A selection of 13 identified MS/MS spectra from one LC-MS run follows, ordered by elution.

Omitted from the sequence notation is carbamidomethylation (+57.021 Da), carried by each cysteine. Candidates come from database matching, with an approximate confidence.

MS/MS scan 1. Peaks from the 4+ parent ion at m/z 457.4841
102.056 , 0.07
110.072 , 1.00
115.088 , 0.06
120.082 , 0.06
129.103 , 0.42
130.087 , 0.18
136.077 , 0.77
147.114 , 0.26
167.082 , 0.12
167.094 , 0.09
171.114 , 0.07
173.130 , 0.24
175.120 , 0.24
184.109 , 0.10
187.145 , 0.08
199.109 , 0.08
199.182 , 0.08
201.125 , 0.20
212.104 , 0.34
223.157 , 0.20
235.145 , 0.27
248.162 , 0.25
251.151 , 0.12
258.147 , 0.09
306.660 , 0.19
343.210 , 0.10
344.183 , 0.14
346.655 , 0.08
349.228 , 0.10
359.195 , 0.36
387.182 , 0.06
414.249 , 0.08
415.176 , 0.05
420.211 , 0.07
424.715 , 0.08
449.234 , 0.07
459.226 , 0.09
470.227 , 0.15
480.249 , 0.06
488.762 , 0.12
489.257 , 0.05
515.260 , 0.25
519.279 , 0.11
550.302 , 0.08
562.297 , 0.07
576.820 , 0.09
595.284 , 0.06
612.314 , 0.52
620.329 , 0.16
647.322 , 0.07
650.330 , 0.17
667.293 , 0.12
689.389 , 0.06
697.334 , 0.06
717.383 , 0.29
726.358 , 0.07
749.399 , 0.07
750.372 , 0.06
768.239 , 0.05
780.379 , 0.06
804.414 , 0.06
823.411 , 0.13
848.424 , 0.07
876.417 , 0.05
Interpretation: KPNLHGYGHPNPPNER (0.90)
Labelled peaks: 175.120 (y1+); 515.260 (y4+); 612.314 (y5+); 306.660 (y5++); 726.358 (y6+); 823.411 (y7+); 595.284 (y5-NH3+); 415.176 (internal-HGYG); 102.056 (Imm-E); 110.072 (Imm-H); 136.077 (Imm-Y)

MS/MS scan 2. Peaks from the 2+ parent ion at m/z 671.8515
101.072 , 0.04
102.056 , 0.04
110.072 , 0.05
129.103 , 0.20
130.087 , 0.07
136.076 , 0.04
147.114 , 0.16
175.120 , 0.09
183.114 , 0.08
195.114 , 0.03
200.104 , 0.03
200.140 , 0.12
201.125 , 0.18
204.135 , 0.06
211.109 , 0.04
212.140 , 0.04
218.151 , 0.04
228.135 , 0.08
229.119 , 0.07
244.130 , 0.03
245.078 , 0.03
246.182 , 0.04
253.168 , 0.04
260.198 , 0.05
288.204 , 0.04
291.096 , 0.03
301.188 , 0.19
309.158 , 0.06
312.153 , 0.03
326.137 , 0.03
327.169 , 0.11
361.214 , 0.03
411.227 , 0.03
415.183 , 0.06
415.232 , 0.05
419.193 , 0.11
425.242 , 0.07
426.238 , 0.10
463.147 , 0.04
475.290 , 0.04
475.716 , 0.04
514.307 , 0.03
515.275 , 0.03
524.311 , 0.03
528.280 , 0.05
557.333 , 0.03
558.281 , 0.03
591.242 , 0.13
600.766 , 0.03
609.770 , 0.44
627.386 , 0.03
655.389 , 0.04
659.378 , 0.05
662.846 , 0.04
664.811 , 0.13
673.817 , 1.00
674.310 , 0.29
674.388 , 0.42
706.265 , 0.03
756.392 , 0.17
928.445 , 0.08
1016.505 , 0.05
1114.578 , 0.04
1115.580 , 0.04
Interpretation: EVDEDKIVNPGK (0.99)
Labelled peaks: 147.114 (y1+); 204.135 (y2+); 301.188 (y3+); 415.232 (y4+); 627.386 (y6+); 1114.578 (y10+); 229.119 (b2+); 129.103 (y1-H2O+); 130.087 (y1-NH3+); 211.109 (b2-H2O+); 326.137 (b3-H2O+); 102.056 (a1+); 201.125 (a2+); 662.846 (precursor-H2O++); 1115.580 (y10+ isotope)

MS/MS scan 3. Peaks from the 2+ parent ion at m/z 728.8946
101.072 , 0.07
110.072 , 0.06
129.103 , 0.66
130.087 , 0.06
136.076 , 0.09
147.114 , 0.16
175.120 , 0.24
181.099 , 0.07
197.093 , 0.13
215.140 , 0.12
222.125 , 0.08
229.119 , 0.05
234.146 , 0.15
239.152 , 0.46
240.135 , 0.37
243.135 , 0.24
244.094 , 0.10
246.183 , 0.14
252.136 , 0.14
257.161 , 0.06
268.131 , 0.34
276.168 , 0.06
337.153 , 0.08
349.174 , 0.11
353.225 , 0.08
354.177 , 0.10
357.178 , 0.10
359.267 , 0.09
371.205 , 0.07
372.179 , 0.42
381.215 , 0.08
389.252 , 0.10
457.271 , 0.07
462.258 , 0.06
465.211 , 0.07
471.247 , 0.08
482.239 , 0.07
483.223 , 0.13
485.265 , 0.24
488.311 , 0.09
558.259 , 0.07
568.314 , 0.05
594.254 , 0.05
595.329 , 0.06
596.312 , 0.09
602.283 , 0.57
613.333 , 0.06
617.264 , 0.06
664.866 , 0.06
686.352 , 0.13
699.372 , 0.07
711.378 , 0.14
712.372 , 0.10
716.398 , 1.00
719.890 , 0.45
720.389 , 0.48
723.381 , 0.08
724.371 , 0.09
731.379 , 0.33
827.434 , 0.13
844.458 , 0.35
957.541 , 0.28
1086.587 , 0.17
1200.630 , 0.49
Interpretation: QKNELQPTEITR (0.99)
Labelled peaks: 175.120 (y1+); 276.168 (y2+); 389.252 (y3+); 716.398 (y6+); 844.458 (y7+); 957.541 (y8+); 1086.587 (y9+); 1200.630 (y10+); 664.866 (y11++); 257.161 (b2+); 371.205 (b3+); 613.333 (b5+); 699.372 (y6-NH3+); 827.434 (y7-NH3+); 239.152 (b2-H2O+); 240.135 (b2-NH3+); 354.177 (b3-NH3+); 482.239 (b4-H2O+); 483.223 (b4-NH3+); 595.329 (b5-H2O+); 596.312 (b5-NH3+); 723.381 (b6-H2O+); 724.371 (b6-NH3+); 101.072 (a1+); 719.890 (precursor-H2O++); 215.140 (internal-IT); 243.135 (internal-EL); 244.094 (internal-NE); 357.178 (internal-NEL); 720.389 (precursor-H2O++ isotope)

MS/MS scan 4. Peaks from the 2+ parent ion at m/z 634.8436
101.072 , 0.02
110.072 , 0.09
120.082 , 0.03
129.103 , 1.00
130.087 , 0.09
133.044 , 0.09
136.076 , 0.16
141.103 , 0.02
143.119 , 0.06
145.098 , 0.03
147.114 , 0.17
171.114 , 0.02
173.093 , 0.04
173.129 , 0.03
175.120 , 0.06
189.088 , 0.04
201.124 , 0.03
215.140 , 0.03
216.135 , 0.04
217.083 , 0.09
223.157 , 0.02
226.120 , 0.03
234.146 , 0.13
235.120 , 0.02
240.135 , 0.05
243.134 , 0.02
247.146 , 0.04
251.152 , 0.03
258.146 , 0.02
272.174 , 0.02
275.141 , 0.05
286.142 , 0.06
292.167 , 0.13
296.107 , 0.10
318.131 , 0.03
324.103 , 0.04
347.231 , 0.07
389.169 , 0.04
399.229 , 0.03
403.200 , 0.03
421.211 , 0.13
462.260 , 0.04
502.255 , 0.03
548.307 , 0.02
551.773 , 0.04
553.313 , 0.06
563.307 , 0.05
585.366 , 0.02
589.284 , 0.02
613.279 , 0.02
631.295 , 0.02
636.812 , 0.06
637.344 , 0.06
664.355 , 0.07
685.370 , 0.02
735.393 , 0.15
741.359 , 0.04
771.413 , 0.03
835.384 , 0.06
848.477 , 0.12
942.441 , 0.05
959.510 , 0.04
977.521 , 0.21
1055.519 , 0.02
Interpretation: YKEIATTDLSK (0.99)
Labelled peaks: 147.114 (y1+); 234.146 (y2+); 347.231 (y3+); 462.260 (y4+); 563.307 (y5+); 664.355 (y6+); 735.393 (y7+); 848.477 (y8+); 977.521 (y9+); 553.313 (y10++); 292.167 (b2+); 421.211 (b3+); 129.103 (y1-H2O+); 130.087 (y1-NH3+); 216.135 (y2-H2O+); 959.510 (y9-H2O+); 275.141 (b2-NH3+); 403.200 (b3-H2O+); 318.131 (internal-TTD); 389.169 (internal-ATTD); 136.076 (Imm-Y)

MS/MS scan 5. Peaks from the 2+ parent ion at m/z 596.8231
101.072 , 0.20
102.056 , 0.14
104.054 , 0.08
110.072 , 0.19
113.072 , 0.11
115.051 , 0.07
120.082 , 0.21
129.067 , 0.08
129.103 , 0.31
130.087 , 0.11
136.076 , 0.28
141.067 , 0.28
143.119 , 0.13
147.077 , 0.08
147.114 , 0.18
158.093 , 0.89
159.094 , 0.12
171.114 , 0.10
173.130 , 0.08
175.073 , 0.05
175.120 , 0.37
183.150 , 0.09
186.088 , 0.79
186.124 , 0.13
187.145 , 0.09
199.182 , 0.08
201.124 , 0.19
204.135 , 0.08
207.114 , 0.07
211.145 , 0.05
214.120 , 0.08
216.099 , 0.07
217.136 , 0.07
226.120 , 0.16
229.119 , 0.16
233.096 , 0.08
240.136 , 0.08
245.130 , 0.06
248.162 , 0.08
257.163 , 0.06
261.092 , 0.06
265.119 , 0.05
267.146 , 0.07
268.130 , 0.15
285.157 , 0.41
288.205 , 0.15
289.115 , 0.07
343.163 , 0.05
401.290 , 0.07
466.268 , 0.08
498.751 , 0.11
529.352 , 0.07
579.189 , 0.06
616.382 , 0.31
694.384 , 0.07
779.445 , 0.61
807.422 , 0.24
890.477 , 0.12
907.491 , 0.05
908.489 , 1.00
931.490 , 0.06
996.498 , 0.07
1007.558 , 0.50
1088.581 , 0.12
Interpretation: NAVEYSQILR (0.99)
Labelled peaks: 175.120 (y1+); 288.205 (y2+); 401.290 (y3+); 529.352 (y4+); 616.382 (y5+); 779.445 (y6+); 908.489 (y7+); 1007.558 (y8+); 186.088 (b2+); 285.157 (b3+); 890.477 (y7-H2O+); 267.146 (b3-H2O+); 268.130 (b3-NH3+); 158.093 (a2+); 257.163 (a3+); 143.119 (internal-AV-CO); 171.114 (internal-AV); 201.124 (internal-VE-CO); 216.099 (internal-SQ); 229.119 (internal-VE); 101.072 (Imm-Q); 102.056 (Imm-E); 136.076 (Imm-Y)

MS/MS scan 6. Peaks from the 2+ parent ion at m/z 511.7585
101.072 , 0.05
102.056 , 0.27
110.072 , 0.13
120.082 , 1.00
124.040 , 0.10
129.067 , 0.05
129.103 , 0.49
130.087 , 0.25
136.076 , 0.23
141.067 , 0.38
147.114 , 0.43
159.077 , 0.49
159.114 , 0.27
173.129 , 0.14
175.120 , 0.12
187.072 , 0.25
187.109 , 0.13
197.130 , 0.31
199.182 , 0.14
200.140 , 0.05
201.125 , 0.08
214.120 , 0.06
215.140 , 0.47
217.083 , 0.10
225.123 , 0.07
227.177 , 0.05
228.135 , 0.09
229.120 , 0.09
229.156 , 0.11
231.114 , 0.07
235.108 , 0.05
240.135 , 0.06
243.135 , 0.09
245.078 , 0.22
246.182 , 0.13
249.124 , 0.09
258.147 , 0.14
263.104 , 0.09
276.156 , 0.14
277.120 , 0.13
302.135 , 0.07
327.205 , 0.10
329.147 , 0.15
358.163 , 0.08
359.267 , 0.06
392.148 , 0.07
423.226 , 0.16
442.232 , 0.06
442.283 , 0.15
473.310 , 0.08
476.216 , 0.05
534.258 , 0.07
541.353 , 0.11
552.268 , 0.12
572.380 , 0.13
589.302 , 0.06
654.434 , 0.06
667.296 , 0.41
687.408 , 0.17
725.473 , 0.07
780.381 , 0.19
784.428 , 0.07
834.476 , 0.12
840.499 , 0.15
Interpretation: ELIDEFEK (0.99)
Labelled peaks: 147.114 (y1+); 276.156 (y2+); 423.226 (y3+); 552.268 (y4+); 667.296 (y5+); 780.381 (y6+); 243.135 (b2+); 129.103 (y1-H2O+); 130.087 (y1-NH3+); 258.147 (y2-H2O+); 534.258 (y4-H2O+); 225.123 (b2-H2O+); 102.056 (a1+); 215.140 (a2+); 358.163 (internal-IDE); 392.148 (internal-DEF); 120.082 (Imm-F)
Likely also present: GEFDVNLVK (2+), giving 187.072 (b2+); 246.182 (y2+); 359.267 (y3+); 473.310 (y4+); 572.380 (y5+); 687.408 (y6+); 834.476 (y7+)

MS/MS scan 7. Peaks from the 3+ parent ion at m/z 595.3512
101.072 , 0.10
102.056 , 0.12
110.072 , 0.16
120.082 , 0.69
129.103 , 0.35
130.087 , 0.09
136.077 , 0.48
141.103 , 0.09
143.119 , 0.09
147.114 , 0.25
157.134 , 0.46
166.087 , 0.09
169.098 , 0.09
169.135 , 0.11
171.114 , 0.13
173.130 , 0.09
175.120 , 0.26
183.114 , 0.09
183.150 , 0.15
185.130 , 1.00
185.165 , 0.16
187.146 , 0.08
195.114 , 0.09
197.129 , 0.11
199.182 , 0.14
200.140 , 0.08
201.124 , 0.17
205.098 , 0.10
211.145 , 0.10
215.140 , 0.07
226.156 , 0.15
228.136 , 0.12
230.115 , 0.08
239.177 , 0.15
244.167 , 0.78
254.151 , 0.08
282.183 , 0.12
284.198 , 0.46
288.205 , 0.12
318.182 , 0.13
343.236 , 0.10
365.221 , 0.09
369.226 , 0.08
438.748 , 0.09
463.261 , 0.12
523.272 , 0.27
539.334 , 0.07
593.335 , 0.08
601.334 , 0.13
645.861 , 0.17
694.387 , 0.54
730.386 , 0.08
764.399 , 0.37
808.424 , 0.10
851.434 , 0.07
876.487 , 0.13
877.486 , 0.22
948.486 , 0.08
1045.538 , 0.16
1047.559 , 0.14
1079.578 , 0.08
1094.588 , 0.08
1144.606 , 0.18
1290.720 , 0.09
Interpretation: LAVLPPVAVEHLSDVPK (0.99)
Labelled peaks: 147.114 (y1+); 244.167 (y2+); 343.236 (y3+); 1094.588 (y10+); 1290.720 (y12+); 645.861 (y12++); 694.387 (y13++); 185.130 (b2+); 284.198 (b3+); 129.103 (y1-H2O+); 130.087 (y1-NH3+); 226.156 (y2-H2O+); 157.134 (a2+); 365.221 (internal-PPVA); 593.335 (internal-PPVAVE); 102.056 (Imm-E); 110.072 (Imm-H)

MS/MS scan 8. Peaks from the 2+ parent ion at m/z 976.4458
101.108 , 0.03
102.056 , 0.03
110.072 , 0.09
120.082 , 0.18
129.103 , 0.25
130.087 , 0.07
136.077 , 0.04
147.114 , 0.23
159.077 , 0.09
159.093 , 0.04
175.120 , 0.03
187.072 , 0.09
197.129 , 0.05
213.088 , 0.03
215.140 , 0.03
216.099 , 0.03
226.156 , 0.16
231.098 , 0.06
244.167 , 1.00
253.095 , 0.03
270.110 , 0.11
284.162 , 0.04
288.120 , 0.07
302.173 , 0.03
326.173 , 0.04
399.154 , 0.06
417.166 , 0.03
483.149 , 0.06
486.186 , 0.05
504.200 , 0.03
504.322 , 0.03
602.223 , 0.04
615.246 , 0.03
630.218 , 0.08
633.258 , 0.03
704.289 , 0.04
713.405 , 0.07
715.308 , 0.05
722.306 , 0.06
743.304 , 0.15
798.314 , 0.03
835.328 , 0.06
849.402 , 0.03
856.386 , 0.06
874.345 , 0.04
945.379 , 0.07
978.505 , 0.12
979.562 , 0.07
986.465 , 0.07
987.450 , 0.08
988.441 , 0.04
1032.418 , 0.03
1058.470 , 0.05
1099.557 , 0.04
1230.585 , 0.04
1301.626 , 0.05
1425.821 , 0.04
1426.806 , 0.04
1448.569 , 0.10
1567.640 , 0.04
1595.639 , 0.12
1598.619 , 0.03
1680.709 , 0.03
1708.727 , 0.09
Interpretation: DATESFAMLHDDDFIPK (0.99)
Labelled peaks: 147.114 (y1+); 244.167 (y2+); 504.322 (y4+); 849.402 (y7+); 986.465 (y8+); 1099.557 (y9+); 1230.585 (y10+); 1301.626 (y11+); 187.072 (b2+); 288.120 (b3+); 417.166 (b4+); 504.200 (b5+); 722.306 (b7+); 1448.569 (b13+); 1595.639 (b14+); 798.314 (b14++); 1708.727 (b15+); 129.103 (y1-H2O+); 130.087 (y1-NH3+); 226.156 (y2-H2O+); 270.110 (b3-H2O+); 399.154 (b4-H2O+); 486.186 (b5-H2O+); 633.258 (b6-H2O+); 704.289 (b7-H2O+); 835.328 (b8-H2O+); 159.077 (a2+); 1567.640 (a14+); 213.088 (internal-TE-H2O); 231.098 (internal-TE); 253.095 (internal-HD); 483.149 (internal-HDDD); 101.108 (Imm-K); 102.056 (Imm-E); 110.072 (Imm-H); 120.082 (Imm-F)

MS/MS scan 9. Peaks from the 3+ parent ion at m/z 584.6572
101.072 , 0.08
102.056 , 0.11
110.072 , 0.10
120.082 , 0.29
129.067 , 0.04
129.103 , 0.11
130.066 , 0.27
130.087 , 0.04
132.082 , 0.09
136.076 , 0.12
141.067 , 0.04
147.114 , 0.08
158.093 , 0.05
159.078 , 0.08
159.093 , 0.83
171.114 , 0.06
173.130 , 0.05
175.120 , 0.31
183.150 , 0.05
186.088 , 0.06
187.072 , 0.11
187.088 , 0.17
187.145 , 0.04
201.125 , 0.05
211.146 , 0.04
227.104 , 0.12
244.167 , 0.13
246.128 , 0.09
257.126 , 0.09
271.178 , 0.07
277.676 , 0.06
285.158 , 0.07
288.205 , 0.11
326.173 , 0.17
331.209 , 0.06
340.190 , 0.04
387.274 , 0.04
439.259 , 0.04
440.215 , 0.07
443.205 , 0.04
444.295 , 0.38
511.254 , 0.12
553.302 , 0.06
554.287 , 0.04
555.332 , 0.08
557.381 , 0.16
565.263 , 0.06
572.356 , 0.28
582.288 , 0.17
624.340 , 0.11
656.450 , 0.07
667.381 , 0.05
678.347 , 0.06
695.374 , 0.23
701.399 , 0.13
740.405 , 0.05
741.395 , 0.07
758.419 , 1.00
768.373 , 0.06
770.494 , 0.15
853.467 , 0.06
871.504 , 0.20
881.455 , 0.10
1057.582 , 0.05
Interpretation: IPEVNAAWLGEQGVIR (0.99)
Labelled peaks: 175.120 (y1+); 288.205 (y2+); 387.274 (y3+); 444.295 (y4+); 572.356 (y5+); 701.399 (y6+); 758.419 (y7+); 871.504 (y8+); 1057.582 (y9+); 211.146 (b2+); 340.190 (b3+); 439.259 (b4+); 553.302 (b5+); 624.340 (b6+); 695.374 (b7+); 881.455 (b8+); 158.093 (y1-NH3+); 271.178 (y2-NH3+); 555.332 (y5-NH3+); 740.405 (y7-H2O+); 741.395 (y7-NH3+); 678.347 (b7-NH3+); 183.150 (a2+); 667.381 (a7+); 853.467 (a8+); 159.078 (internal-GE-CO); 171.114 (internal-LG); 186.088 (internal-NA); 187.072 (internal-GE); 227.104 (internal-PE); 257.126 (internal-NAA); 285.158 (internal-VNA); 326.173 (internal-PEV); 440.215 (internal-PEVN); 443.205 (internal-NAAW); 511.254 (internal-PEVNA); 582.288 (internal-PEVNAA); 101.072 (Imm-Q); 102.056 (Imm-E); 159.093 (Imm-W)

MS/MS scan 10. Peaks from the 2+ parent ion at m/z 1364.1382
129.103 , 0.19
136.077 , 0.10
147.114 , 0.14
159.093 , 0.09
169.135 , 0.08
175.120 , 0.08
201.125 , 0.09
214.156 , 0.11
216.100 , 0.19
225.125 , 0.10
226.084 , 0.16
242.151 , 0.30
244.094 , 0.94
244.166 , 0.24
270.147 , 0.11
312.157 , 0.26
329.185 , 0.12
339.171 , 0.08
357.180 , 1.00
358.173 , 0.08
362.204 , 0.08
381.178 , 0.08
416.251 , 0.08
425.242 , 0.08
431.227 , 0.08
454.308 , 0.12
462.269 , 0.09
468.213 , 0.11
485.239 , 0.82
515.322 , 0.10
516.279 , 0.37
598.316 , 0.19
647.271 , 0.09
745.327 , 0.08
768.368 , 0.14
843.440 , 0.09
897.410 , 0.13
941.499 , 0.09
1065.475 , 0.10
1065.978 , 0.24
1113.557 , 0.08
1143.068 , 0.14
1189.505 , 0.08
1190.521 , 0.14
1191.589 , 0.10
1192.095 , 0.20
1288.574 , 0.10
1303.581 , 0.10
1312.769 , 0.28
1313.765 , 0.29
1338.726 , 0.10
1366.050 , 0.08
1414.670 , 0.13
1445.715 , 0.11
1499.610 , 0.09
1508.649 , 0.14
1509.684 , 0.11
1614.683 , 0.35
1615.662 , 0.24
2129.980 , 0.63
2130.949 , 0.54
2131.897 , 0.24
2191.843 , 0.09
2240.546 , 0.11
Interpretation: NEIQIPVDFYGYVYEEHDPNTGK (0.99)
Labelled peaks: 147.114 (y1+); 516.279 (y5+); 768.368 (y7+); 897.410 (y8+); 1189.505 (y10+); 1288.574 (y11+); 1508.649 (y13+); 2129.980 (y18+); 1065.475 (y18++); 244.094 (b2+); 357.180 (b3+); 485.239 (b4+); 598.316 (b5+); 129.103 (y1-H2O+); 226.084 (b2-H2O+); 339.171 (b3-H2O+); 468.213 (b4-NH3+); 216.100 (a2+); 329.185 (a3+); 214.156 (internal-IQ-CO); 242.151 (internal-IQ); 312.157 (internal-PVD); 425.242 (internal-IPVD); 136.077 (Imm-Y); 1065.978 (y18++ isotope)

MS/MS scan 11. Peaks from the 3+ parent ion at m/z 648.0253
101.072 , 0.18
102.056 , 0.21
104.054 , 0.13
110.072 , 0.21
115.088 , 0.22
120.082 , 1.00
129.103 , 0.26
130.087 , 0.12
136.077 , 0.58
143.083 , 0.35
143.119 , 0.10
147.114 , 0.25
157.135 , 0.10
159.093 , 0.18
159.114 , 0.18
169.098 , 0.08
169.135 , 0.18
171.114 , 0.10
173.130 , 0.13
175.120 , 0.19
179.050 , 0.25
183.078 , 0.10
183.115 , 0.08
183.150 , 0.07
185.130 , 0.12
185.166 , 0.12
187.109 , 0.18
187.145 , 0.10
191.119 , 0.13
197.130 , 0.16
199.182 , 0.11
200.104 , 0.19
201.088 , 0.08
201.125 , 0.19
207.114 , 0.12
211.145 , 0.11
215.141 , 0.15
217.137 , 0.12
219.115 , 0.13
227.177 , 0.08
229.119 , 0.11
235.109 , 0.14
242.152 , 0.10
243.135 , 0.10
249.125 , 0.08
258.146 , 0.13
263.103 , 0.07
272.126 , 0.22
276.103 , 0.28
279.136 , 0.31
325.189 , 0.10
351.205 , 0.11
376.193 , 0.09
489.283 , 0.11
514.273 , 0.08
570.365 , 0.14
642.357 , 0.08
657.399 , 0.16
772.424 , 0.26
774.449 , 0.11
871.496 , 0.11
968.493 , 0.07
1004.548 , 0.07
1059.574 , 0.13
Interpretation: AAELSVALQSTVDSPLNVK (0.99)
Labelled peaks: 147.114 (y1+); 570.365 (y5+); 657.399 (y6+); 772.424 (y7+); 871.496 (y8+); 1059.574 (y10+); 143.083 (b2+); 272.126 (b3+); 129.103 (y1-H2O+); 130.087 (y1-NH3+); 115.088 (a2+); 101.072 (Imm-Q); 102.056 (Imm-E)

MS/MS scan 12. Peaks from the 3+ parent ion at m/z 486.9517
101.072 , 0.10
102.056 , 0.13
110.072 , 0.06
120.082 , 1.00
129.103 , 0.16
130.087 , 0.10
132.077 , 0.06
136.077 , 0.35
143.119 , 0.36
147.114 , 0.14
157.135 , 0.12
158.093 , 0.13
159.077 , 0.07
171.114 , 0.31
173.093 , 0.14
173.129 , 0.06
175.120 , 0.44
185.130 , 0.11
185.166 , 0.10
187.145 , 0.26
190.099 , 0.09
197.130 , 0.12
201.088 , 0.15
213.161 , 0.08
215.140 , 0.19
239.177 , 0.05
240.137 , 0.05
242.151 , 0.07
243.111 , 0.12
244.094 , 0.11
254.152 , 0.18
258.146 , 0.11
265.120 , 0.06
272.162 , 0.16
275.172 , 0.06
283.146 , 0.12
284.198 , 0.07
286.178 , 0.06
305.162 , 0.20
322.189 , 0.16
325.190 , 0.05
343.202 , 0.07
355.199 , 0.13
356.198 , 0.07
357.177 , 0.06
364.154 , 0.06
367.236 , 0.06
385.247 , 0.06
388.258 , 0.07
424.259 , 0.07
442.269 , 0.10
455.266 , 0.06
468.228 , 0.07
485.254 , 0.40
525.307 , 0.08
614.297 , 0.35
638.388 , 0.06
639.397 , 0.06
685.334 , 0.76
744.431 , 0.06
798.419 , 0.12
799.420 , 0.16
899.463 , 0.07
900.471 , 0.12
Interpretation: VLNQFLDQLLQK (0.99)
Labelled peaks: 147.114 (y1+); 275.172 (y2+); 388.258 (y3+); 744.431 (y6+); 213.161 (b2+); 455.266 (b4+); 129.103 (y1-H2O+); 130.087 (y1-NH3+); 258.146 (y2-NH3+); 185.166 (a2+); 101.072 (Imm-Q); 120.082 (Imm-F)

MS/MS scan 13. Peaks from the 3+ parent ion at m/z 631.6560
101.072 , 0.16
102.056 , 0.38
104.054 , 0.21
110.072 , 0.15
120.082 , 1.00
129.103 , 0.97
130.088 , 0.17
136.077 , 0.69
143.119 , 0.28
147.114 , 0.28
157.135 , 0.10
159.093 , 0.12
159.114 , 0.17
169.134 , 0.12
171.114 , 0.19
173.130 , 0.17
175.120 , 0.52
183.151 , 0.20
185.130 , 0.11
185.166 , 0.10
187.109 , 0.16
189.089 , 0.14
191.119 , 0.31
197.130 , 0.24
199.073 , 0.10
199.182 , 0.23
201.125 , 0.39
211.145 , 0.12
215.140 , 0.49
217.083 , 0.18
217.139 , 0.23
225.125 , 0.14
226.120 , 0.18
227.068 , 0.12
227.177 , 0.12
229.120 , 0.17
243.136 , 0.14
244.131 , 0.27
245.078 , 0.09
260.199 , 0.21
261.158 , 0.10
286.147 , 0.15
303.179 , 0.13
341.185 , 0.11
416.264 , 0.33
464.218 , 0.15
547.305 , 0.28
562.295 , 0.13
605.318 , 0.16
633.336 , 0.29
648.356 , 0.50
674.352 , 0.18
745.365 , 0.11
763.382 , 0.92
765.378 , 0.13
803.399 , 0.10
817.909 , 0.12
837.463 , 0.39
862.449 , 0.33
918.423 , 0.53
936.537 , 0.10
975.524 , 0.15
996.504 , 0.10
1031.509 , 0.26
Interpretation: KDYGPLEDLVDTMLQR (0.99)
Labelled peaks: 175.120 (y1+); 303.179 (y2+); 416.264 (y3+); 547.305 (y4+); 648.356 (y5+); 763.382 (y6+); 862.449 (y7+); 244.131 (b2+); 464.218 (b4+); 674.352 (b6+); 803.399 (b7+); 918.423 (b8+); 1031.509 (b9+); 745.365 (y6-H2O+); 226.120 (b2-H2O+); 101.072 (Imm-Q); 102.056 (Imm-E); 104.054 (Imm-M); 136.077 (Imm-Y)

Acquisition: Species: Candida albicans. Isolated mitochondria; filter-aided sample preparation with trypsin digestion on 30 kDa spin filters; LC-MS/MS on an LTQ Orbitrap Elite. Sample details: material: isolated mitochondria; extract: FASP trypsin digest. Enzyme used for proteolysis: trypsin. Data were collected with HCD fragmentation on LTQ Orbitrap Elite.